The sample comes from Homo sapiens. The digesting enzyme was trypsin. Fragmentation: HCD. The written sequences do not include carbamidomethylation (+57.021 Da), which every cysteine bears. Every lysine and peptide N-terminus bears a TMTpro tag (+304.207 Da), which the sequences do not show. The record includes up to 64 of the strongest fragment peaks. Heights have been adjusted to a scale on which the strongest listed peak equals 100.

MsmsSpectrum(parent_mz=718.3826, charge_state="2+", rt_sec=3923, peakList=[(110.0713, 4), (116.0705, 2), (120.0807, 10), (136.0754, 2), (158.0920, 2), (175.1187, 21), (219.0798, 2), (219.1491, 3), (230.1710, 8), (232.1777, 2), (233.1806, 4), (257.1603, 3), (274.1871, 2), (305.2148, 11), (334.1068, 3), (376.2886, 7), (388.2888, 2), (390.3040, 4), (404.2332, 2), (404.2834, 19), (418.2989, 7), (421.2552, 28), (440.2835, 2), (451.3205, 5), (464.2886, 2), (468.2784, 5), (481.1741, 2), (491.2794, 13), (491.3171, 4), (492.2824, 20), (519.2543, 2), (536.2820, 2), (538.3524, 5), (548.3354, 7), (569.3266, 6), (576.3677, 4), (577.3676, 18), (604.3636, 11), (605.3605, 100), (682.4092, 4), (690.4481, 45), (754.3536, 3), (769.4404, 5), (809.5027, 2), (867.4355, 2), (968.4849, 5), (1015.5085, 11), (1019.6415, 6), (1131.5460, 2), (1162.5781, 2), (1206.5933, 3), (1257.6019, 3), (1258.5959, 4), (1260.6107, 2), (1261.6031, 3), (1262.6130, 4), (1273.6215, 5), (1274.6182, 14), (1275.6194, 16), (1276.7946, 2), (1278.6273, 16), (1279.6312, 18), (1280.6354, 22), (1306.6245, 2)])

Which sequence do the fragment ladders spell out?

The precursor appears at m/z 718.3826 with charge 2+; its neutral mass is 1434.751 Da.

y series, read from the C-terminus, starting from water plus a proton (19.018):
y1 175.1187: +156.1009 = R
y2 274.1871: +99.0684 = V
y3 421.2552: +147.0681 = F
y4 536.2820: +115.0268 = D
y6 754.3536: +218.0716 = a gap (could be A + M(+15.99), or M + S, in either order)
y7 867.4355: +113.0819 = L/I
y8 968.4849: +101.0494 = T
Mass difference, last y ion to MH+: 467.27 = Y with the terminal +304.21

b series | from N-terminus | start H+ (1.007):
b1 468.2784: +467.2711 = Y with the terminal +304.21
b2 569.3266: +101.0482 = T
b3 682.4092: +113.0826 = L/I
b4 769.4404: +87.0312 = S
b6 1015.5085: +246.0681 = a gap (could be D + M, in either order)
b7 1162.5781: +147.0696 = F
Remaining mass between the last b ion and MH+ - H2O: 255.17 = a gap (could be R + V, in either order)

Joining the ladders at b 769.4404 and y 536.2820: 131.04 = M

So the match is YTISMDFVR, and its mass works out to 1434.750 Da. Caveat: nothing in these steps tells L from I.

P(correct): 99%
Marked peaks:
mz,ion
421.2552,y(3)
175.1187,y(1)
1015.5085,b(6)
305.2148,tag ion
120.0807,immonium F
569.3266,b(2)
968.4849,y(8)
769.4404,b(4)
468.2784,b(1)
682.4092,b(3)
754.3536,y(6)
334.1068,int. SMD
257.1603,y(2)-NH3
440.2835,a(1)
158.0920,y(1)-NH3
867.4355,y(7)
274.1871,y(2)
1162.5781,b(7)
536.2820,y(4)
136.0754,immonium Y
519.2543,y(4)-NH3
404.2332,y(3)-NH3
481.1741,int. SMDF